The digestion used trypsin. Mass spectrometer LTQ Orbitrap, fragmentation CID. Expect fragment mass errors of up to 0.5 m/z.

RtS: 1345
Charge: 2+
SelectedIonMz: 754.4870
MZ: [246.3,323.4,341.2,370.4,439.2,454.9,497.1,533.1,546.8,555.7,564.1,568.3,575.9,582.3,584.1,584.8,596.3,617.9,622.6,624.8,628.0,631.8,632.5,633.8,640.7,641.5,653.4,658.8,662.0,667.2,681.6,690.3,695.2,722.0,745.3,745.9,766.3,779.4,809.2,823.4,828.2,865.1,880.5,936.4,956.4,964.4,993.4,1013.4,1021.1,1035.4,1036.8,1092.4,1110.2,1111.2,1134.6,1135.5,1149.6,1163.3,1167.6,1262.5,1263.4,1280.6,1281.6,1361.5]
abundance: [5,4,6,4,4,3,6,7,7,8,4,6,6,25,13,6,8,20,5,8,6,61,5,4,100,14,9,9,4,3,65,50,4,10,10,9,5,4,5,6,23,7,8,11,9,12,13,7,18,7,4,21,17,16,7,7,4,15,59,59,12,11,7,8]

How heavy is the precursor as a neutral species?
1506.959 Da, calculated as (m/z − 1.00728) × 2.

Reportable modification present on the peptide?
No.

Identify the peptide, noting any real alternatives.
KVIGPGKEAIVAVVK
Match probability: 0.99

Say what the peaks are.
555.7 = y11++ | 582.3 = b12++ | 584.1 = y12++ | 628.0 = y6 | 631.8 = b13++ or y13-H2O++ | 640.7 = y13++ | 681.6 = b14++ or y14-H2O++ | 690.3 = y14++ | 745.3 = p-H2O++ | 809.2 = b8 | 828.2 = y8 | 956.4 = y9 | 993.4 = b10 | 1013.4 = y10 | 1092.4 = b11 | 1110.2 = y11 | 1135.5 = a12 | 1149.6 = y12-H2O | 1163.3 = b12 | 1167.6 = y12 | 1262.5 = b13 | 1263.4 = b13 isotope | 1280.6 = y13 | 1281.6 = y13 isotope

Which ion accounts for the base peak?
Ion: y13++. m/z: 640.7. Corresponds to the last 13 residues (IGPGKEAIVAVVK), charge 2+.

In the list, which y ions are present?
y6, y8, y9, y10, y11, y12, y13 and y14.

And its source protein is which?
Fructose-bisphosphate aldolase (C8U37_11733, A0A2T5IF45), residues 259 to 273.

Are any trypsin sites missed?
Yes, 2; the enzyme did not cut after K1 and K7.